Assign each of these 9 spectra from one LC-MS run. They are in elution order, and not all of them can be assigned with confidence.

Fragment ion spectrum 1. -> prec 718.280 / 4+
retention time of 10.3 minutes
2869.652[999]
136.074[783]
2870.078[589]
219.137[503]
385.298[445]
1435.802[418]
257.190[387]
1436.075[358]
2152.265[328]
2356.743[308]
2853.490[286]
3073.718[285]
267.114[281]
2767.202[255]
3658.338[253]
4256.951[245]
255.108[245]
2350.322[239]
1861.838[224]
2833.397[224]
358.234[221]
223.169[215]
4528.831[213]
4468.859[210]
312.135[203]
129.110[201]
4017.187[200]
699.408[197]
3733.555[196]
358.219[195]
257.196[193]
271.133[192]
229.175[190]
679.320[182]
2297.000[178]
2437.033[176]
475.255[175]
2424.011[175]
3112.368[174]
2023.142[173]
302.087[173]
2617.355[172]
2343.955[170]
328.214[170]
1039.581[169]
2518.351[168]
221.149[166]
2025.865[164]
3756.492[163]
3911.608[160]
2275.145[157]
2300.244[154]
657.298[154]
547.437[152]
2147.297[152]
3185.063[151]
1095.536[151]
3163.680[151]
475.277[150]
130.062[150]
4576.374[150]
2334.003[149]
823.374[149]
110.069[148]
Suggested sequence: no confident match
Precursor neutral mass: 2869.091 Da

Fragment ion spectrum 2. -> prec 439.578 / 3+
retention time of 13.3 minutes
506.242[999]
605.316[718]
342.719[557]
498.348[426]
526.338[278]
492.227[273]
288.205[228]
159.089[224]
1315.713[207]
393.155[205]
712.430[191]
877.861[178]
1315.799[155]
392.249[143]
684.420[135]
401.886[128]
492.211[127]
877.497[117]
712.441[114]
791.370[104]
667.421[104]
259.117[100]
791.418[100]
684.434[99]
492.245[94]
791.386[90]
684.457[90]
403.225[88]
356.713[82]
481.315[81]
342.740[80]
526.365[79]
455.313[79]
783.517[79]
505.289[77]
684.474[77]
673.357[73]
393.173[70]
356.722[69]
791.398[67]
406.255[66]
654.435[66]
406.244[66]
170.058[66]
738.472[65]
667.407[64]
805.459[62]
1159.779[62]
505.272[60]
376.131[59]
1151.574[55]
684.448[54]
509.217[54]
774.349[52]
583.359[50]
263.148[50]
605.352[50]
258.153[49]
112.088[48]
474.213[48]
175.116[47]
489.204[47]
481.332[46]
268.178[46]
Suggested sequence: RKLGAWVCDRL 0.95
Explained intensity: 40% | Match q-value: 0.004 | Precursor neutral mass: 1315.712 Da
Explained peaks: 288.205 (y2) | 403.225 (y3) | 506.242 (y4) | 605.316 (y5) | 791.386 (y6) | 455.313 (b4) | 526.338 (b5) | 712.430 (b6) | 356.713 (b6²⁺) | 406.255 (b7²⁺) | 489.204 (y4-NH3) | 774.349 (y6-NH3) | 268.178 (b2-NH3) | 684.434 (a6) | 474.213 (VCDR internal) | 112.088 (imm R-NH3) | 159.089 (imm W)

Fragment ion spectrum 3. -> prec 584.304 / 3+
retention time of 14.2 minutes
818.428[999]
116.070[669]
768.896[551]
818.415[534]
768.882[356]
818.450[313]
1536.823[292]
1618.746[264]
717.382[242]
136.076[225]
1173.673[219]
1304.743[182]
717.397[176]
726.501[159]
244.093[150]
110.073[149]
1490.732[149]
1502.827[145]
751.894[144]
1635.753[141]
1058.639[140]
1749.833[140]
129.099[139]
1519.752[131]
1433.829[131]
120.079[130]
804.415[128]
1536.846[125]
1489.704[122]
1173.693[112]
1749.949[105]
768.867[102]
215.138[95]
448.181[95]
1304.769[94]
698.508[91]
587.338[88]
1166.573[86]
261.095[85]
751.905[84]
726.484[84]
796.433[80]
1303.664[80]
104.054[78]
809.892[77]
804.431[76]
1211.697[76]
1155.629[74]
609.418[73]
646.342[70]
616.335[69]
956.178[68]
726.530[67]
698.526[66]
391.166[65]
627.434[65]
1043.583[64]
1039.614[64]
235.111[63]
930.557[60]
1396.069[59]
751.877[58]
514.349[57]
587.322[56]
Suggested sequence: RKTKLVGFQDMECVP 0.98
Explained intensity: 32% | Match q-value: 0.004 | Precursor neutral mass: 1749.890 Da
Explained peaks: 116.070 (y1) | 215.138 (y2) | 514.349 (b4) | 627.434 (b5) | 726.501 (b6) | 1058.639 (b9) | 1173.673 (b10) | 587.338 (b10²⁺) | 717.382 (b12²⁺) | 768.882 (b13²⁺) | 818.415 (b14²⁺) | 609.418 (b5-H2O) | 1519.752 (b13-NH3) | 809.892 (b14-NH3²⁺) | 448.181 (GFQD internal) | 104.054 (imm M) | 120.079 (imm F)

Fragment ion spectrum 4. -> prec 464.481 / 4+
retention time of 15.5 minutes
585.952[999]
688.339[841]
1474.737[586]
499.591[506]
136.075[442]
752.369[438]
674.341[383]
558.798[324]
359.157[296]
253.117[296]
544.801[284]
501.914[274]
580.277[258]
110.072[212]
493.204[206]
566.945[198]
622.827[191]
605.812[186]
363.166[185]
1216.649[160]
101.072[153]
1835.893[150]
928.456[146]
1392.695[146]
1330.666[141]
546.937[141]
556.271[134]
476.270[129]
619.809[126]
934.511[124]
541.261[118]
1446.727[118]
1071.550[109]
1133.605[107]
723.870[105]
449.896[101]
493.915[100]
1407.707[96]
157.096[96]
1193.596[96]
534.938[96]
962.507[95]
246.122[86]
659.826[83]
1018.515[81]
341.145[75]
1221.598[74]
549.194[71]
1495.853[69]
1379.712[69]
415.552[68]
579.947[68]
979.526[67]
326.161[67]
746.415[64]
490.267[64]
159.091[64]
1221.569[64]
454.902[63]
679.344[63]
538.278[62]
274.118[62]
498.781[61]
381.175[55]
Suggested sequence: unidentified
Precursor neutral mass: 1853.895 Da

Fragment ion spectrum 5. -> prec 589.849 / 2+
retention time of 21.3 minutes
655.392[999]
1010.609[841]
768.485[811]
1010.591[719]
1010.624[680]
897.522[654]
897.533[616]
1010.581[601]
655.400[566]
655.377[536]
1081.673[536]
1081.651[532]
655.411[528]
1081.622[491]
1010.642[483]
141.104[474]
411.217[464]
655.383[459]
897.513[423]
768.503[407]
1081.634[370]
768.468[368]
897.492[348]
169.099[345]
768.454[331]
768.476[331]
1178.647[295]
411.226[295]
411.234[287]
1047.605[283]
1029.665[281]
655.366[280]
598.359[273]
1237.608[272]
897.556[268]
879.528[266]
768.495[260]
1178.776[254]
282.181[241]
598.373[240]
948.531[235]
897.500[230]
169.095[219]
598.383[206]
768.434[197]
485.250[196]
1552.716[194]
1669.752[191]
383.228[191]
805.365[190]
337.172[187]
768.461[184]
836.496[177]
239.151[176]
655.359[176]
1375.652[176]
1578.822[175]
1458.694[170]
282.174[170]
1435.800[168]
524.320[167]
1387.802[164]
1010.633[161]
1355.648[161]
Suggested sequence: PALELGPRNVL 0.99
Explained intensity: 24% | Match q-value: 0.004 | Precursor neutral mass: 1177.683 Da
Explained peaks: 598.373 (y5) | 655.392 (y6) | 768.476 (y7) | 897.513 (y8) | 1010.591 (y9) | 1081.634 (y10) | 169.099 (b2) | 282.181 (b3) | 411.226 (b4) | 524.320 (b5) | 948.531 (b9) | 1047.605 (b10) | 141.104 (a2) | 383.228 (a4)

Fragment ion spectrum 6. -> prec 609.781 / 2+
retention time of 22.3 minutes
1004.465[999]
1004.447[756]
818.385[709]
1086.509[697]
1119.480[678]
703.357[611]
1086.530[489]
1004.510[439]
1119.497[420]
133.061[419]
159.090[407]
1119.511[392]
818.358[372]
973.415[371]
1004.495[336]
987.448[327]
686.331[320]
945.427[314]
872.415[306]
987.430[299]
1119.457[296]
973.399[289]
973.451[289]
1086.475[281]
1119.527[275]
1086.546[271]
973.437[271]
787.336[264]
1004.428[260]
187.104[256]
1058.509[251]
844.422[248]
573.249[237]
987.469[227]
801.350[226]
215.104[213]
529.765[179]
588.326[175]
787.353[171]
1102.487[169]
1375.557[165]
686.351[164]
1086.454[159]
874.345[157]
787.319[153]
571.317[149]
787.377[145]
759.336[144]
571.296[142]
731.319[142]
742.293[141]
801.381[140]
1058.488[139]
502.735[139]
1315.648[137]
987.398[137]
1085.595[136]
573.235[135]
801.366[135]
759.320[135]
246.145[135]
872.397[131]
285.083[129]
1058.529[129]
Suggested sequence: VDWDDRWIN 0.99
Explained intensity: 43% | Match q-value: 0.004 | Precursor neutral mass: 1217.547 Da
Explained peaks: 133.061 (y1) | 246.145 (y2) | 588.326 (y4) | 703.357 (y5) | 818.385 (y6) | 1004.465 (y7) | 502.735 (y7²⁺) | 1119.480 (y8) | 215.104 (b2) | 787.336 (b6) | 973.415 (b7) | 1086.509 (b8) | 571.296 (y4-NH3) | 686.331 (y5-NH3) | 801.350 (y6-NH3) | 987.430 (y7-NH3) | 187.104 (a2) | 945.427 (a7) | 1058.509 (a8) | 159.090 (imm W)

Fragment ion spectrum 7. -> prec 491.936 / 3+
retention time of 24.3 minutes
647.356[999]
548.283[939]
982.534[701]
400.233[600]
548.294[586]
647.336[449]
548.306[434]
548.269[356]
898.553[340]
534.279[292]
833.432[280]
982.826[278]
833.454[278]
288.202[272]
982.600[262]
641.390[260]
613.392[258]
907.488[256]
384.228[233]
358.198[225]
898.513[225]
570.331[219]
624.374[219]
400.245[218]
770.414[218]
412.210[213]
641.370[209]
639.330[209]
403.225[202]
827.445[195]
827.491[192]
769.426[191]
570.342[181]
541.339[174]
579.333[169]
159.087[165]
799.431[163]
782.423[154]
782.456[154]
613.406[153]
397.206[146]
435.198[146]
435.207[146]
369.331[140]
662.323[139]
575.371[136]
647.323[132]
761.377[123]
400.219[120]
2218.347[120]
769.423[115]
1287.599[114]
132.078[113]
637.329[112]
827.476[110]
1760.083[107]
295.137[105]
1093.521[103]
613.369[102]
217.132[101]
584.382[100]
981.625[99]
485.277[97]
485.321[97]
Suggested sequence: LVAKDNWVLSSEI 0.50
Precursor neutral mass: 1472.786 Da
Explained peaks: 435.207 (y4) | 548.294 (y5) | 647.356 (y6) | 833.432 (y7) | 641.370 (b6) | 827.445 (b7) | 613.369 (a6)

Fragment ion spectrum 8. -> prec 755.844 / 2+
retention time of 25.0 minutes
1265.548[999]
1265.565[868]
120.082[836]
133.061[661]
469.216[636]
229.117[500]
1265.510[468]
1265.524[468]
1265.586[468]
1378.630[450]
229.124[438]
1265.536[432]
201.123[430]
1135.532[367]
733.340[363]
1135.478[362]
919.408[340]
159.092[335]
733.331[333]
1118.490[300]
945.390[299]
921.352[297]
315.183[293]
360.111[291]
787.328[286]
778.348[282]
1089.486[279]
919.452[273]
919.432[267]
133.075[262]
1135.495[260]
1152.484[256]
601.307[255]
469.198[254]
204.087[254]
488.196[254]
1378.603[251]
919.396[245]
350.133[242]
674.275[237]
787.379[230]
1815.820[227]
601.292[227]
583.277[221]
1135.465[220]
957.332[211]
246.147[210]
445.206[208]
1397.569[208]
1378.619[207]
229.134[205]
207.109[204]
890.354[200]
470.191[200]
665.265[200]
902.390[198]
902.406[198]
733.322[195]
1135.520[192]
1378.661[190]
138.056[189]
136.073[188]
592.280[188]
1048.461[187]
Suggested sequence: IDFSEWKDDELN 0.99
Explained intensity: 31% | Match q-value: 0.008 | Precursor neutral mass: 1509.673 Da
Explained peaks: 133.061 (y1) | 246.147 (y2) | 733.340 (y6) | 919.408 (y7) | 1048.461 (y8) | 1135.495 (y9) | 1397.569 (y11) | 229.117 (b2) | 778.348 (b6) | 1265.536 (b10) | 1378.619 (b11) | 902.390 (y7-NH3) | 445.206 (b4-H2O) | 1118.490 (b9-H2O) | 201.123 (a2) | 350.133 (DFS internal) | 120.082 (imm F) | 159.092 (imm W)

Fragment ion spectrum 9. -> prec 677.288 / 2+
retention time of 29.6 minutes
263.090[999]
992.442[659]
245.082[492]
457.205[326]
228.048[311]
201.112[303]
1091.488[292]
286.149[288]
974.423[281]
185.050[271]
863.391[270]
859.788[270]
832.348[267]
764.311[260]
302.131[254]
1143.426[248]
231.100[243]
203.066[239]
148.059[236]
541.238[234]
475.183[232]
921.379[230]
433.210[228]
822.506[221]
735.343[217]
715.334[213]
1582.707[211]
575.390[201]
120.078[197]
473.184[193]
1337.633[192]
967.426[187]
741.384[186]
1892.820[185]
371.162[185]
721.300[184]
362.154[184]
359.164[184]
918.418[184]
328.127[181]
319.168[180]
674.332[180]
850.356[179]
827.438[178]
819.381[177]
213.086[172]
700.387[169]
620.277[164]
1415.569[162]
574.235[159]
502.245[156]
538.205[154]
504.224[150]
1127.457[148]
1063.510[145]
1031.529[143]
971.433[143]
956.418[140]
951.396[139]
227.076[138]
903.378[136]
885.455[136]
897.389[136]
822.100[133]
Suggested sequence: DLEDFTEAAVDE 0.95
Explained intensity: 28% | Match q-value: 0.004 | Precursor neutral mass: 1352.561 Da
Explained peaks: 148.059 (y1) | 263.090 (y2) | 362.154 (y3) | 504.224 (y5) | 473.184 (b4) | 721.300 (b6) | 850.356 (b7) | 921.379 (b8) | 1091.488 (b10) | 863.391 (y8-H2O) | 832.348 (b7-H2O) | 903.378 (b8-H2O) | 974.423 (b9-H2O) | 302.131 (TEA internal) | 120.078 (imm F)

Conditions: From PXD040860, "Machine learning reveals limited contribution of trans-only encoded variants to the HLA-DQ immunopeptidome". Sample source (organism): Homo sapiens. HLA-DQ-bound peptides were purified with an HLA-DQ-specific antibody from 16 HLA-homozygous B lymphoblastoid cell lines covering 14 frequent HLA-DQ molecules. The data were used to train and evaluate a peptide presentation predictor and to test whether trans-only HLA-DQ alpha/beta variants contribute to the HLA-DQ immunopeptidome. Each cell line's eluate was fractionated by reversed-phase HPLC, and each fraction was run separately. Sample details: run type: fraction series; strain: IHW09004; material: HLA-homozygous B lymphoblastoid cells; medium: RPMI with 15% fetal bovine serum and sodium pyruvate; extract: HLA-DQ-bound peptides (SPVL3 antibody affinity eluate); fraction: RP-HPLC fraction 22. The experiment did not involve protease digestion of the sample. Tandem mass spectra were obtained on TripleTOF 5600.